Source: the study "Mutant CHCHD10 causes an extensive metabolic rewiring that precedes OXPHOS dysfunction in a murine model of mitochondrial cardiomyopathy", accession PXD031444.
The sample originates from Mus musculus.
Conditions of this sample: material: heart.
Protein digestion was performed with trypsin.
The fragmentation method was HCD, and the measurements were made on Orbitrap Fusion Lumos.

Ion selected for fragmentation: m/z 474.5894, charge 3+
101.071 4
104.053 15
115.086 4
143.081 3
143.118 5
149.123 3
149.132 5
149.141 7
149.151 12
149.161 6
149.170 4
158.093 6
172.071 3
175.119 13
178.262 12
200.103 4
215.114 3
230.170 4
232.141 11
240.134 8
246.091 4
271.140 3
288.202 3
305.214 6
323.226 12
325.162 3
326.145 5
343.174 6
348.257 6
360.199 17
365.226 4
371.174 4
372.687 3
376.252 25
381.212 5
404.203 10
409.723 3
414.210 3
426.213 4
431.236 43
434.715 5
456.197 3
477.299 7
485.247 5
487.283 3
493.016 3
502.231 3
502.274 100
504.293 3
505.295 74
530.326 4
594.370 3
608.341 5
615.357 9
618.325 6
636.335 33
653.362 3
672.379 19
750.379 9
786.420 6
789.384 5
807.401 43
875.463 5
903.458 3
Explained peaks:
175.119,y1 +R
232.141,y2 +G
360.199,y3 +Q
431.236,y4 +A
502.274,y5 +A
615.357,y6 +L
672.379,y7 +G
786.420,y8 +N
376.252,b1 +(tmtpro)-A
505.295,b2 +E
636.335,b3 +M
750.379,b4 +N
807.401,b5 +G
158.093,y1-NH3
215.114,y2-NH3
343.174,y3-NH3
414.210,y4-NH3
485.247,y5-NH3
487.283,b2-H2O
618.325,b3-H2O
789.384,b5-H2O
903.458,b6-NH3
348.257,a1
477.299,a2
608.341,a3
115.086,int AA-CO
143.081,int AA
172.071,int NG
200.103,int AQ
246.091,int MN
271.140,int AAQ
101.071,imm. Q
104.053,imm. M
305.214,intact tag
Candidate: (tmtpro)-AEMNGLAAQGR
Confidence in the match: 99%
Not ruled out: none
Mods: a TMTpro tag on the N-terminus | Chemical formula: C52[13C]7H101N17[15N]2O19S | Calculated mass: 1420.7417 Da | Precursor mass error: +3.3 ppm | Matched intensity: 77% | Bond coverage: 10 of 10 | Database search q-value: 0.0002 | Source protein: Fructose-bisphosphate aldolase C (Aldoc, P05063) | Residues: 332-342 | Taxon: Mus musculus | Observed mass: 1420.746 Da | Order not shown by the fragments: none